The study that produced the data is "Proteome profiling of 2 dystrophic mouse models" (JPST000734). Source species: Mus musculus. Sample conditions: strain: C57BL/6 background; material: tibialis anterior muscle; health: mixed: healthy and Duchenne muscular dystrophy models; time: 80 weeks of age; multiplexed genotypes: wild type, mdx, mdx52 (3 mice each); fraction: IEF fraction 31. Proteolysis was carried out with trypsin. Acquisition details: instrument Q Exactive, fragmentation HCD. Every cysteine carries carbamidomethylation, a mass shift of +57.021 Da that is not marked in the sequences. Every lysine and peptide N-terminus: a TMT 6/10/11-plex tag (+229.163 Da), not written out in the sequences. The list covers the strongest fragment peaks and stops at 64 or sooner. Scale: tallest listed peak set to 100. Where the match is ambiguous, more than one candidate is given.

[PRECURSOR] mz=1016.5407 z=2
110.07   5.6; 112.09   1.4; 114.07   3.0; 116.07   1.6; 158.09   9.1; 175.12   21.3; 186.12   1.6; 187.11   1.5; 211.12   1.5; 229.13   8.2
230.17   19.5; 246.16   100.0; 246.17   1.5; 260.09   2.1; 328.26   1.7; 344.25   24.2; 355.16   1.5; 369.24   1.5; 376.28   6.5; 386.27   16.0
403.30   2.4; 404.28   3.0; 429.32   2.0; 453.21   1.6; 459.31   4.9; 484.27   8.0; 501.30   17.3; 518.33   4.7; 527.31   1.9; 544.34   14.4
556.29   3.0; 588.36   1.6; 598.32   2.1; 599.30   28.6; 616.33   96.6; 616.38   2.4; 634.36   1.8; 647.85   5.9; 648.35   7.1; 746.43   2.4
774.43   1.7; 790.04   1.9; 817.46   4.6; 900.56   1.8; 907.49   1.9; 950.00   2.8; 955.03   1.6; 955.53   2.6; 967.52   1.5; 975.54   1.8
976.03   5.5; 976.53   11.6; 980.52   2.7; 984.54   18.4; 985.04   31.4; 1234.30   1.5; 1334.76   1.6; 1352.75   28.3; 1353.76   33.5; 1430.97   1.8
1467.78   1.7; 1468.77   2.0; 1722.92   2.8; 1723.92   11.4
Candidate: RDDPSGQM(+15.99)LLLLSDAR
Estimated probability: 90%
Chemical formula: C82[13C]4H147N24[15N]O29S | Calculated monoisotopic mass: 2031.0622 Da | Precursor mass error: +2.3 ppm | Backbone bonds with an ion: 6 of 15 | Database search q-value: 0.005 | Protein match: Plectin (Plec, Q9QXS1) | Protein positions: 4010-4025 | Species: Mus musculus | Measured neutral mass: 2031.067 Da | Order not shown by the fragments: P4-M8, L9-D14
Peak annotations: 246.16 = y2; 616.33 = b3; 1353.76 = y13-CH4SO 13C; 985.04 = prec-CH4SO²⁺ 13C; 599.30 = b3-NH3; 1352.75 = y13-CH4SO; 175.12 = y1; 230.17 = intact tag; 984.54 = prec-CH4SO²⁺; 501.30 = b2; 386.27 = b1; 158.09 = y1-NH3; 229.13 = y2-NH3; 484.27 = b2-NH3; 1722.92 = b14-CH4SO; 598.32 = b3-H2O; 1468.77 = y14-CH4SO 13C; 900.56 = y8; 1467.78 = y14-CH4SO; 112.09 = immonium R-NH3